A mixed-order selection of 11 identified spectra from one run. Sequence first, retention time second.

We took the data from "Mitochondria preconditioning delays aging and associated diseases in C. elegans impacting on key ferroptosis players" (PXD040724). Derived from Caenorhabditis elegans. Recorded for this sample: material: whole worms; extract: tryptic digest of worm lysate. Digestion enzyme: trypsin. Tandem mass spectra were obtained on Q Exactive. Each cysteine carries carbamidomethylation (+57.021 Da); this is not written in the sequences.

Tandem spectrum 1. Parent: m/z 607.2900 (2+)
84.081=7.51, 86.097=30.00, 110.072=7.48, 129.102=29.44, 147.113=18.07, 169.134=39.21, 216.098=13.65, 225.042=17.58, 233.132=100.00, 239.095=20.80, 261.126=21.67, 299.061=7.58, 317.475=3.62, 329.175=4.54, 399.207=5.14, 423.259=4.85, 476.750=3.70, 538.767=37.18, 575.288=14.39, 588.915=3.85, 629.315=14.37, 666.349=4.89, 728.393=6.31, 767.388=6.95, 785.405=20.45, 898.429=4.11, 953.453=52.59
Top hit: M[Oxidation]IGETNEYIK
Confidence: 0.99
Interpreted peaks:
147.113  y1
423.259  y3
666.349  y5
767.388  y6
953.453  y8
261.126  b2
129.102  y1-H2O
233.132  a2
575.288  parent-CH4SO++
216.098  TN internal
84.081  imm(K-NH3)
86.097  imm(L/I)
Eluted at 52.0 min

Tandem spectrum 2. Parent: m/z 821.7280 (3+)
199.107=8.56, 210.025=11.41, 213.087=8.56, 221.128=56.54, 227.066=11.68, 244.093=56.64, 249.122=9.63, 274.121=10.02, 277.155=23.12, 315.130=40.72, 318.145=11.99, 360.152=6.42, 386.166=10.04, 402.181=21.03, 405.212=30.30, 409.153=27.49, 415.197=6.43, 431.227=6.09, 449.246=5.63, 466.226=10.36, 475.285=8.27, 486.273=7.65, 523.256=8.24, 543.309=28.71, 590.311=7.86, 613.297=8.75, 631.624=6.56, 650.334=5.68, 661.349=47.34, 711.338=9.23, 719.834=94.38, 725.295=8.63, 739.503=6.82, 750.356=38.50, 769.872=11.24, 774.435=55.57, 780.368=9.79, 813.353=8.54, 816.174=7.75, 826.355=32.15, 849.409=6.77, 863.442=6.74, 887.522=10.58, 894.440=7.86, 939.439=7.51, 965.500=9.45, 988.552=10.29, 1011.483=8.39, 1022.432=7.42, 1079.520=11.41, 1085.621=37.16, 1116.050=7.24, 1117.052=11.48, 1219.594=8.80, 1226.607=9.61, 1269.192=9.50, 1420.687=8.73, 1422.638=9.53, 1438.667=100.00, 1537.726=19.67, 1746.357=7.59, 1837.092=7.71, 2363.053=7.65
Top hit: TFCLQYLVPDFDTIHFFGDK
Confidence: 0.99
Interpreted peaks:
466.226  y4
613.297  y5
750.356  y6
863.442  y7
1079.520  y9
1226.607  y10
1438.667  y12
719.834  y12++
1537.726  y13
249.122  b2
409.153  b3
813.353  b6
1219.594  b10-H2O
221.128  a2
402.181  CLQ internal
405.212  LQY internal
Eluted at 185.8 min

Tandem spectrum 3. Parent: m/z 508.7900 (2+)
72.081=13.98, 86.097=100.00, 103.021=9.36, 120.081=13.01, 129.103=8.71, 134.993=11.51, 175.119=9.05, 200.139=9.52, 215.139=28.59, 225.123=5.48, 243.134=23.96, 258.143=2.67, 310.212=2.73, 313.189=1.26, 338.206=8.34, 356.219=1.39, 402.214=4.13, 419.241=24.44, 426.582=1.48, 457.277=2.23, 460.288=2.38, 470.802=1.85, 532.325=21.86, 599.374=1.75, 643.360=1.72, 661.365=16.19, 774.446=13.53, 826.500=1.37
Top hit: ELLELPFR
Confidence: 0.99
Interpreted peaks:
175.119  y1
419.241  y3
532.325  y4
661.365  y5
774.446  y6
243.134  b2
356.219  b3
402.214  y3-NH3
643.360  y5-H2O
225.123  b2-H2O
338.206  b3-H2O
215.139  a2
86.097  imm(L/I)
120.081  imm(F)
Eluted at 126.8 min

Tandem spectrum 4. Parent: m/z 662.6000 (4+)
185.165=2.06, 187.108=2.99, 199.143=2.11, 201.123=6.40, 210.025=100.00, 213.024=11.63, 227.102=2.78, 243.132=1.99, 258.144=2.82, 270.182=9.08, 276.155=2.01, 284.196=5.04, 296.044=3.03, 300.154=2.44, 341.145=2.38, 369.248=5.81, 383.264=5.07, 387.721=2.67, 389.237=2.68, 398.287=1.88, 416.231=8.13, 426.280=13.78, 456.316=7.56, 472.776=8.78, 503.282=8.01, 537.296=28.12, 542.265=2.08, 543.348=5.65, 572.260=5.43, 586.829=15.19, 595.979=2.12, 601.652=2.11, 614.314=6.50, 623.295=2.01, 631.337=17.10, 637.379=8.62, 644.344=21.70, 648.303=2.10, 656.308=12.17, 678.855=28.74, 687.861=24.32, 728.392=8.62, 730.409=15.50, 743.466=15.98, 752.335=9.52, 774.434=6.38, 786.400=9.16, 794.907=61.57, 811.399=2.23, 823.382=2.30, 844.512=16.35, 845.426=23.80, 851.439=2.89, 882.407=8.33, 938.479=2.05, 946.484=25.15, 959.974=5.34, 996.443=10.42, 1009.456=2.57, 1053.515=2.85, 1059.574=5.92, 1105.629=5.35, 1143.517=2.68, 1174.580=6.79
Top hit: RVAVPNHGLEVDSVDLTDVQNLEK
Confidence: 0.99
Interpreted peaks:
276.155  y2
389.237  y3
503.282  y4
631.337  y5
730.409  y6
845.426  y7
946.484  y8
1059.574  y9
1174.580  y10
426.280  b4
637.379  b6
774.434  b7
387.721  b7++
416.231  b8++
472.776  b9++
537.296  b10++
586.829  b11++
644.344  b12++
687.861  b13++
794.907  b15++
851.439  b16++
601.652  b17+++
258.144  y2-H2O
614.314  y5-NH3
678.855  b13-H2O++
728.392  b14-H2O++
786.400  b15-NH3++
398.287  a4
187.108  SV internal
243.132  LE internal
270.182  VAV internal
300.154  GLE internal
Eluted at 104.6 min

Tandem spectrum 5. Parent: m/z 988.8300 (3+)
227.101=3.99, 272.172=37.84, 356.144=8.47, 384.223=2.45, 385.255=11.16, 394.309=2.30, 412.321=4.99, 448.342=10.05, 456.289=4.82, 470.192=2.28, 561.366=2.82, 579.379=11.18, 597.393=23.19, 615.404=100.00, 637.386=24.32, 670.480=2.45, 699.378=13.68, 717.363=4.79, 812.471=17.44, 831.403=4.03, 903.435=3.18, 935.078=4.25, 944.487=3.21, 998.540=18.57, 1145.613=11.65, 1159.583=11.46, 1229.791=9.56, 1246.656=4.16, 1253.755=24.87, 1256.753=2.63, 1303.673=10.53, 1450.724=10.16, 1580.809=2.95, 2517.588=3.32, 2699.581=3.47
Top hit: IAAQWFGGITNPEEFGTFWLNEALPR
Confidence: 0.99
Interpreted peaks:
272.172  y2
385.255  y3
456.289  y4
699.378  y6
812.471  y7
998.540  y8
1145.613  y9
1246.656  y10
1303.673  y11
1450.724  y12
903.435  y15++
384.223  b4
717.363  b6
831.403  b8
944.487  b9
1159.583  b11
227.101  PE internal
356.144  PEE internal
Eluted at 212.0 min

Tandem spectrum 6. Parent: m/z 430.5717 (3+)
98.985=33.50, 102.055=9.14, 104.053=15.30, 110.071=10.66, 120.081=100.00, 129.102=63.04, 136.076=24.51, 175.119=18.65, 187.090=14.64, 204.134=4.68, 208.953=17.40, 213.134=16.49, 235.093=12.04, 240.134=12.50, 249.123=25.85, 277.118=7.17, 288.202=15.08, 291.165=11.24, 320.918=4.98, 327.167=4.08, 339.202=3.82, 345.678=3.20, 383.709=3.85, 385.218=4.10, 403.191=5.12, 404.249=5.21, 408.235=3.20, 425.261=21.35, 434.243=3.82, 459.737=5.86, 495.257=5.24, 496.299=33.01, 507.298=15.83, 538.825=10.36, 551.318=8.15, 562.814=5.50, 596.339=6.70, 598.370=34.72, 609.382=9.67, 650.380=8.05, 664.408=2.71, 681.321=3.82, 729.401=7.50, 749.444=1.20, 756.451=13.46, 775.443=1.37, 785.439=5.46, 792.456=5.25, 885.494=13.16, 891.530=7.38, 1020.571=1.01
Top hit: FEKEFLAHLR
Confidence: 0.99
Interpreted peaks:
175.119  y1
288.202  y2
425.261  y3
213.134  y3++
496.299  y4
609.382  y5
756.451  y6
885.494  y7
507.298  y8++
277.118  b2
681.321  b5
408.235  y3-NH3
434.243  y7-H2O++
562.814  y9-H2O++
249.123  a2
102.055  imm(E)
110.071  imm(H)
120.081  imm(F)
Eluted at 62.5 min

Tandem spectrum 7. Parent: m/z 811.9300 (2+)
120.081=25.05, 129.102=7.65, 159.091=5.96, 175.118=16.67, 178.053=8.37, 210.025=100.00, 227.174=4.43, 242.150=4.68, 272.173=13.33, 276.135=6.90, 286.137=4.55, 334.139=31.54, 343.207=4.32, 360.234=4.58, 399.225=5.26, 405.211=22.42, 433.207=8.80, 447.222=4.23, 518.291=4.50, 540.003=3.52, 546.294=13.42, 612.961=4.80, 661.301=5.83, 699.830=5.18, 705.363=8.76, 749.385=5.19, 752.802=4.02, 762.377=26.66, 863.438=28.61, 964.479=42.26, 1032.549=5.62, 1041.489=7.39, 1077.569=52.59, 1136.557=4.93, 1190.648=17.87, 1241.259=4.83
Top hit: FADVILTTGGTGFAPR
Confidence: 0.99
Interpreted peaks:
175.118  y1
272.173  y2
343.207  y3
705.363  y7
762.377  y8
863.438  y9
964.479  y10
1077.569  y11
1190.648  y12
334.139  b3
433.207  b4
546.294  b5
405.211  a4
227.174  IL internal
276.135  GFA internal
286.137  ADV internal
399.225  ADVI internal
120.081  imm(F)
Eluted at 119.6 min

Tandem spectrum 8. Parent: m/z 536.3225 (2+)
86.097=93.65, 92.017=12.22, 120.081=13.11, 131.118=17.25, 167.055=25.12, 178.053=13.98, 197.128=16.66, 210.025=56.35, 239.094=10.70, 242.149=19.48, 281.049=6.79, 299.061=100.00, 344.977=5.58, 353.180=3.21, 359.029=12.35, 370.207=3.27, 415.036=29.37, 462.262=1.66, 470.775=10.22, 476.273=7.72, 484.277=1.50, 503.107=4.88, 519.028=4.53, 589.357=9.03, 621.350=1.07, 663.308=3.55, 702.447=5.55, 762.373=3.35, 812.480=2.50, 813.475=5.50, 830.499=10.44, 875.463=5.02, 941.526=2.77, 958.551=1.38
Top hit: IQQIIELSK
Confidence: 0.99
Interpreted peaks:
476.273  y4
589.357  y5
702.447  y6
830.499  y7
958.551  y8
242.149  b2
370.207  b3
812.480  y7-H2O
813.475  y7-NH3
941.526  y8-NH3
470.775  y8-H2O++
353.180  b3-NH3
484.277  QIIE internal
86.097  imm(L/I)
Eluted at 74.1 min

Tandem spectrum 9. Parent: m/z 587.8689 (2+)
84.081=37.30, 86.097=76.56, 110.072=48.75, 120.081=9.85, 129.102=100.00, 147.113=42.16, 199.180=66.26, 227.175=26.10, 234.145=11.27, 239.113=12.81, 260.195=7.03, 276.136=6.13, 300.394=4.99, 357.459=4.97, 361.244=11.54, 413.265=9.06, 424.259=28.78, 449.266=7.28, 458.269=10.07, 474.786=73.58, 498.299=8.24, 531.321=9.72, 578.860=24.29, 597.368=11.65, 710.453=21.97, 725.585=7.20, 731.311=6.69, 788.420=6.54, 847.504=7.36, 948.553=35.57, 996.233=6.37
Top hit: LITHLVHTLK
Confidence: 0.99
Interpreted peaks:
147.113  y1
260.195  y2
361.244  y3
498.299  y4
597.368  y5
710.453  y6
847.504  y7
424.259  y7++
948.553  y8
474.786  y8++
531.321  y9++
227.175  b2
458.269  b8++
129.102  y1-H2O
449.266  b8-H2O++
199.180  a2
578.860  parent-H2O++
239.113  TH internal
84.081  imm(K-NH3)
86.097  imm(L/I)
110.072  imm(H)
Eluted at 41.5 min

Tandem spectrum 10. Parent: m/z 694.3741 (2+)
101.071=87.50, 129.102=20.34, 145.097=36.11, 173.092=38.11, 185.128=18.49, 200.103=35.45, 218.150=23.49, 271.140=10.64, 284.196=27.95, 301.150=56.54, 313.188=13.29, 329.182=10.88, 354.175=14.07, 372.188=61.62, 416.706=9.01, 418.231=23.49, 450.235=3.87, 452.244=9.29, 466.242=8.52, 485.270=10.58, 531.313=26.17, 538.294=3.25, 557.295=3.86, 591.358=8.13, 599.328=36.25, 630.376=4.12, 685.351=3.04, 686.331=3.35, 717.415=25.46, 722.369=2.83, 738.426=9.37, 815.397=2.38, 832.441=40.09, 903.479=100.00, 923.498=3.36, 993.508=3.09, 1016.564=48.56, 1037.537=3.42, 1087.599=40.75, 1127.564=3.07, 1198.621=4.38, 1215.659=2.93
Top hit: TAQAIADSVLAEAK
Confidence: 0.99
Interpreted peaks:
218.150  y2
418.231  y4
531.313  y5
630.376  y6
717.415  y7
832.441  y8
903.479  y9
452.244  y9++
1016.564  y10
1087.599  y11
1215.659  y12
173.092  b2
301.150  b3
372.188  b4
485.270  b5
129.102  y1-H2O
329.182  y3-H2O
1198.621  y12-NH3
599.328  y12-H2O++
354.175  b4-H2O
538.294  b6-H2O
145.097  a2
185.128  AI internal
200.103  AQ internal
271.140  AQA internal
284.196  VLA internal
313.188  QAI internal
101.071  imm(Q)
Eluted at 98.0 min

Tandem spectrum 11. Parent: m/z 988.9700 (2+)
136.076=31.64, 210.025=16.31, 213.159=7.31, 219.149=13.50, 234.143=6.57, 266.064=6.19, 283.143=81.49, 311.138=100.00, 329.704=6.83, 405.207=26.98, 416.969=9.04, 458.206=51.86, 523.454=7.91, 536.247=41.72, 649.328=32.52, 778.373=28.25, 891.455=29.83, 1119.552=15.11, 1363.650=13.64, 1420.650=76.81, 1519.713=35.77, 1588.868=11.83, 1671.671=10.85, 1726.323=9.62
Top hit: FYFVGDEDLLEIMGNSK
Confidence: 0.99
Interpreted peaks:
234.143  y2
405.207  y4
536.247  y5
649.328  y6
778.373  y7
891.455  y8
1119.552  y10
1363.650  y12
1420.650  y13
1519.713  y14
311.138  b2
458.206  b3
283.143  a2
136.076  imm(Y)
Eluted at 174.3 min